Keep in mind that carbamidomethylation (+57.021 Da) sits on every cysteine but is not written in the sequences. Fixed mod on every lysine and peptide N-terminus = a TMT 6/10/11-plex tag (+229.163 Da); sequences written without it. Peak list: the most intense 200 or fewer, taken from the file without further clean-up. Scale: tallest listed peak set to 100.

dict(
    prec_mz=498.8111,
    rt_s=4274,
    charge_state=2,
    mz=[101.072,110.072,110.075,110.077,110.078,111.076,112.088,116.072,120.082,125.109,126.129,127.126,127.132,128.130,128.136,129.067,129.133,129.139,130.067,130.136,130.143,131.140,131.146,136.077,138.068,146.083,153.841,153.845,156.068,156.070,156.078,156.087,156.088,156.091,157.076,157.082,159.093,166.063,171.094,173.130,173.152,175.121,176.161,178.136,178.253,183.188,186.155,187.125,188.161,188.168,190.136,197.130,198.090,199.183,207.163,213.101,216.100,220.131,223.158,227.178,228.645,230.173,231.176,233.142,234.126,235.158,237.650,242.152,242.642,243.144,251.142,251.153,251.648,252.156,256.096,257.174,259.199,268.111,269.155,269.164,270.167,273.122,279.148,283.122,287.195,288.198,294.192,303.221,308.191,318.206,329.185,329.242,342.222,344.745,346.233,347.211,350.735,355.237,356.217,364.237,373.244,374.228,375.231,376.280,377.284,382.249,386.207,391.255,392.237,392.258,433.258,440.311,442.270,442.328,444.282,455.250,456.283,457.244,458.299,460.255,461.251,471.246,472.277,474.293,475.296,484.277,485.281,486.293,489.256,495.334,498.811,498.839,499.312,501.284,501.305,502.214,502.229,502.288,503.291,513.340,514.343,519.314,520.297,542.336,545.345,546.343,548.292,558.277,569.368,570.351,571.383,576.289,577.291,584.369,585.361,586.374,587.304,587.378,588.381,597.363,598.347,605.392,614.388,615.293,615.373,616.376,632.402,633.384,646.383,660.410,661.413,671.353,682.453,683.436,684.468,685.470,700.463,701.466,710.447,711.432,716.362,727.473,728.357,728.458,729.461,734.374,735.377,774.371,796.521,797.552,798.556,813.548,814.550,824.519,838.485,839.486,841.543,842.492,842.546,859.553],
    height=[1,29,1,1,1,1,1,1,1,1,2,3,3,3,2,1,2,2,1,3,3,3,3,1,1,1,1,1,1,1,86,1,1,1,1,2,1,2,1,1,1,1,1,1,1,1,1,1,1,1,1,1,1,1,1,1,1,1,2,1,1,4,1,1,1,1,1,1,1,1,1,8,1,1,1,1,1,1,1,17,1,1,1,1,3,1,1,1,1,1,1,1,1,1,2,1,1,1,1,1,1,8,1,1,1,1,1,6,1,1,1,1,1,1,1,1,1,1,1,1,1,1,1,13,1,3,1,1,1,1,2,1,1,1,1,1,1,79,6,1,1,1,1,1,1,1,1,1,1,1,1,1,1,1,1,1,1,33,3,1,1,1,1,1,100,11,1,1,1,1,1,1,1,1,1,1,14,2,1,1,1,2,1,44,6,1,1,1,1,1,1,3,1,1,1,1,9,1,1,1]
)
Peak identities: 101.072 imm Q | 110.072 imm H | 126.129 reporter | 127.126 reporter | 127.132 reporter | 128.130 reporter | 128.136 reporter | 129.133 reporter | 129.139 reporter | 130.136 reporter | 130.143 reporter | 131.140 reporter | 131.146 reporter | 138.068 y1-H2O+ | 156.078 y1+ | 198.090 int. SQ-H2O | 199.183 int. LI-CO | 216.100 int. SQ | 227.178 int. LI | 230.173 whole tag | 231.176 whole tag isotope | 242.152 int. QL | 251.153 y2-H2O+ | 252.156 y2-H2O+ isotope | 259.199 a1+ | 269.164 y2+ | 270.167 y2+ isotope | 287.195 b1+ | 288.198 b1+ isotope | 329.185 int. SQL | 346.233 a2+ | 355.237 int. QLI | 356.217 b2-H2O+ | 364.237 y3-H2O+ | 374.228 b2+ | 375.231 b2+ isotope | 382.249 y3+ | 442.270 int. SQLI | 474.293 a3+ | 475.296 a3+ isotope | 484.277 b3-H2O+ | 485.281 b3-H2O+ isotope | 495.334 y4+ | 498.811 precursor++ | 499.312 precursor++ isotope | 502.288 b3+ | 503.291 b3+ isotope | 587.378 a4+ | 588.381 a4+ isotope | 597.363 b4-H2O+ | 598.347 b4-NH3+ | 615.373 b4+ | 616.376 b4+ isotope | 700.463 a5+ | 701.466 a5+ isotope | 710.447 b5-H2O+ | 711.432 b5-NH3+ | 728.458 b5+ | 729.461 b5+ isotope | 813.548 a6+ | 814.550 a6+ isotope | 824.519 b6-NH3+ | 841.543 b6+ | 842.546 b6+ isotope
Candidate: GSQLILH
Estimated probability: 99%
Not ruled out: none in contention
Modifications: only the fixed ones; Calculated monoisotopic mass: 995.5967 Da; Precursor mass error: +11.0 ppm; Share of listed intensity explained: 90%; Bond coverage: 6 of 6; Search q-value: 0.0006; Protein's organism: Desulfitobacterium hafniense; Measured neutral mass: 995.608 Da; Termini: one end was not made by the enzyme

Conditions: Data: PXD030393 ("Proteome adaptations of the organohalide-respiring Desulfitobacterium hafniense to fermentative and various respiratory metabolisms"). The sample material stems from Desulfitobacterium hafniense DCB-2. Experimental condition: strain: DCB-2; material: cells; extract: OFF-Gel peptide fraction; fraction: 10. The proteins underwent trypsin digestion. Acquired on Orbitrap Fusion Lumos with HCD.